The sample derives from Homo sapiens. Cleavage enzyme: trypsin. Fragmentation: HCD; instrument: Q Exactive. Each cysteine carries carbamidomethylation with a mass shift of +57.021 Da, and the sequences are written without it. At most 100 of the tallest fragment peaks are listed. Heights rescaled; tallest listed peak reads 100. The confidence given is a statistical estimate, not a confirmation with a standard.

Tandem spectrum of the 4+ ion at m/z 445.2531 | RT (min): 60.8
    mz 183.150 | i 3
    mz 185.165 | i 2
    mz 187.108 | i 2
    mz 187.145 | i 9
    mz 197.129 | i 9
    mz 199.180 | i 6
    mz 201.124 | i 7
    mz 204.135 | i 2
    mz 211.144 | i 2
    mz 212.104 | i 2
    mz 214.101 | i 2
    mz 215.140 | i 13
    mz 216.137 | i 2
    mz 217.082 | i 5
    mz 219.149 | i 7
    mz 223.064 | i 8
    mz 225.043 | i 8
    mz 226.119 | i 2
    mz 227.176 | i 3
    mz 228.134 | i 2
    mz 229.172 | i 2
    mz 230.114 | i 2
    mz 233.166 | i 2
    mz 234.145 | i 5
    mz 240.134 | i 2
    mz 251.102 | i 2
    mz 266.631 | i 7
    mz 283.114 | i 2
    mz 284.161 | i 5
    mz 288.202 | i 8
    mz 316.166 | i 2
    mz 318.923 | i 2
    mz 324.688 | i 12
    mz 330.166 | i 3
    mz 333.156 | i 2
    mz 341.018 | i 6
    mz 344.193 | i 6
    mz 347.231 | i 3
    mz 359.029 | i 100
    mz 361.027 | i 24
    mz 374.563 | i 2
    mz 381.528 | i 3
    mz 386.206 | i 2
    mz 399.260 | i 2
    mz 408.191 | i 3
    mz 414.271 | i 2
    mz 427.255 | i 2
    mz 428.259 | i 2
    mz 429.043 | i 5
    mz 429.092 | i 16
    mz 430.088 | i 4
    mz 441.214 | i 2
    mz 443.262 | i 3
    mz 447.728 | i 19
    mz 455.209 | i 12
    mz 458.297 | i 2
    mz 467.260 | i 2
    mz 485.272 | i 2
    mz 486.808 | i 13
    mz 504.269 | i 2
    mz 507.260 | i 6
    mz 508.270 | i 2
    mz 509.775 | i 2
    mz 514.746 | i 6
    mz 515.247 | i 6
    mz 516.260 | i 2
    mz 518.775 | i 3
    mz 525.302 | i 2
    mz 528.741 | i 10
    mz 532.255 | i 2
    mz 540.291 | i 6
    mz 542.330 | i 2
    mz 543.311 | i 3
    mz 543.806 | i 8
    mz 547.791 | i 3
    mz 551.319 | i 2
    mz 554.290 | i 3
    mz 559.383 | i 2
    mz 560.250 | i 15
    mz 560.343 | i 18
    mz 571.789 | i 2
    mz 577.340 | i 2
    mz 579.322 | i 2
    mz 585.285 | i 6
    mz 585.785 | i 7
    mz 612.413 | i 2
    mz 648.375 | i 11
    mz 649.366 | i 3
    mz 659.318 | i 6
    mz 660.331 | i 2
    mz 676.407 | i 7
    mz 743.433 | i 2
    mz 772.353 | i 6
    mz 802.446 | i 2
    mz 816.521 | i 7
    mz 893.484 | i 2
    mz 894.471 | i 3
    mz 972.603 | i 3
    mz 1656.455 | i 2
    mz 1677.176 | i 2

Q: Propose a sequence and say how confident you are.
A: CKDGVVFGVEKLVLSK
ID confidence: secure, 99%

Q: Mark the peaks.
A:
234.145: y2
347.231: y3
559.383: y5
816.521: y7
458.297: y8^2+
972.603: y9
486.808: y9^2+
560.343: y10^2+
560.250: b5
659.318: b6
330.166: b6^2+
216.137: y2-18
215.140: y4-17^2+
532.255: a5

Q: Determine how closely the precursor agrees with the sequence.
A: Against the calculated m/z of 445.2525, the error is +1.4 ppm.

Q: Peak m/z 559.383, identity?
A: The peak at m/z 559.383 comes from y5, that is, the last 5 residues (LVLSK), charge 1+.

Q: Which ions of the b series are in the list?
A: b5 and b6.

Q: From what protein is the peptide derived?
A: Proteasome subunit alpha type-3 (PSMA3, P25788), residues 42 to 57.